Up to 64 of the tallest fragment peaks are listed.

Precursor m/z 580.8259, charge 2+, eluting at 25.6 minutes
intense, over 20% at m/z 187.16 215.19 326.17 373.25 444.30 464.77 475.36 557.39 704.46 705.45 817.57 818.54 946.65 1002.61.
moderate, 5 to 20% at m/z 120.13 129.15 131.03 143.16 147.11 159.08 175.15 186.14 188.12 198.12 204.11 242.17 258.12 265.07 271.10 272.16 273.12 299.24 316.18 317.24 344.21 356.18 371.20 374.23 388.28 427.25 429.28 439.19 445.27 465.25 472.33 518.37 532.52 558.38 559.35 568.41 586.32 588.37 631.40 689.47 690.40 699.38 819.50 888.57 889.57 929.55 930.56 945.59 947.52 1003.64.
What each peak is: y1 +R (175.15) | y3 +PT (373.25) | y4 +A (444.30) | y5 +L (557.39) | y6 +F (704.46) | y7 +L (817.57) | y8 +A (888.57) | y9 +G (945.59) | y10 +G (1002.61) | b2 +GT (159.08) | b4 +GG (273.12) | b5 +A (344.21) | y2-H2O (258.12) | y3-NH3 (356.18) | y4-NH3 (427.25) | b3-H2O (198.12) | b5-H2O (326.17) | b6-H2O (439.19) | b7-H2O (586.32) | b8-H2O (699.38) | a2 (131.03) | a5 (316.18) | a6 (429.28) | a8 (689.47) | imm(F) (120.13) | y3 isotope (374.23) | y4 isotope (445.27) | y5 isotope (558.38) | y6 isotope (705.45) | y10 isotope (1003.64)
Match: GTGGALFLAPTR
Chance of being right: 99%
Close rivals: nothing close
Modified residues: none
Molecular formula: C52H85N15O15
Species: Nitrosopumilus maritimus
Neutral mass: 1159.637 Da

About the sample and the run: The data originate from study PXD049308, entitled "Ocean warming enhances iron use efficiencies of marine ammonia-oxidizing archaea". The specimen is from Nitrosopumilus maritimus SCM1. Recorded for this sample: strain: SCM1; material: whole cells; medium: trace metal clean medium with 1 mM ammonia. The peptides come from proteins digested with trypsin. Instrument for these spectra: Orbitrap Fusion. Fragment tolerance: 0.5 m/z.